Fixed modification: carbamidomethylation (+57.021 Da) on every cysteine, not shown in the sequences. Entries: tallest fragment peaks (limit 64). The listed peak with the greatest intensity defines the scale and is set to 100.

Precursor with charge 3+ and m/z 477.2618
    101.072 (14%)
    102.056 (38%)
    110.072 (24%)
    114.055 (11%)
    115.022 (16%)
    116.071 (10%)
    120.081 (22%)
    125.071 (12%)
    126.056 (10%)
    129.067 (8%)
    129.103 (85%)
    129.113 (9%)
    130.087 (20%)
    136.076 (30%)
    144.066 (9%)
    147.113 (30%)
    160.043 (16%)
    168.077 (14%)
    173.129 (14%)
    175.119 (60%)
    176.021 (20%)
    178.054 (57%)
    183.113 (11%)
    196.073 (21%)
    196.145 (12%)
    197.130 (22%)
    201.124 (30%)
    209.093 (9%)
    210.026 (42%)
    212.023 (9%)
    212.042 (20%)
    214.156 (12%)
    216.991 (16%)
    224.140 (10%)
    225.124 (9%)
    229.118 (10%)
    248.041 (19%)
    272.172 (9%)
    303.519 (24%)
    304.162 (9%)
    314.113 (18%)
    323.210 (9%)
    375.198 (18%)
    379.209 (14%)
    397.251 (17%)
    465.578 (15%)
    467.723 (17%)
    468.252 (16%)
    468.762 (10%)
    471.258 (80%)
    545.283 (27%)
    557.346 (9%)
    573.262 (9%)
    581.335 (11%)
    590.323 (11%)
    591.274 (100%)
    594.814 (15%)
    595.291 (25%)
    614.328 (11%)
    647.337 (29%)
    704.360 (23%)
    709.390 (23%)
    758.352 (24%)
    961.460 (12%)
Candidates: {"QLVKEQIDTAER": "high"}
Elemental formula: C60H104N18O22
Mass error: +4.4 ppm
Share of listed intensity explained: 37%
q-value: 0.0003
Protein: ATP synthase subunit b (atpF, A0ABT6TVM2)
Position in protein: 39-50
Neutral mass: 1428.764 Da
Order not fixed by the main ion series: Q1-L2, E5-Q6, D8-T9
Peak annotations:
a1 101.07
immonium E 102.06
immonium R 129.11
y1 175.12
a2 214.16
b2-H2O 224.14
b2-NH3 225.12
y2 304.16
b3-H2O 323.21
y3 375.20
b8-H2O 2+ 468.76
precursor-H2O 3+ 471.26
y9 2+ 545.28
y5-H2O 573.26
b5-NH3 581.34
y5 591.27
y10 2+ 594.81
y6 704.36
b6-NH3 709.39
y8 961.46

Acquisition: Sample origin: Cohnella sp. A xanthan-degrading Cohnella sp. isolate from spoiled food thickener was grown on LB, glucose mineral medium or xanthan mineral medium. Culture supernatant secretomes (three biological replicates per medium) were compared by label-free proteomics to find xanthan-induced enzymes, leading to the xanthanase CspXan9 and its novel CBM66 xanthan-binding module. Proteins were cut into peptides with trypsin. The spectra come from Q Exactive HF, and fragmentation was by HCD.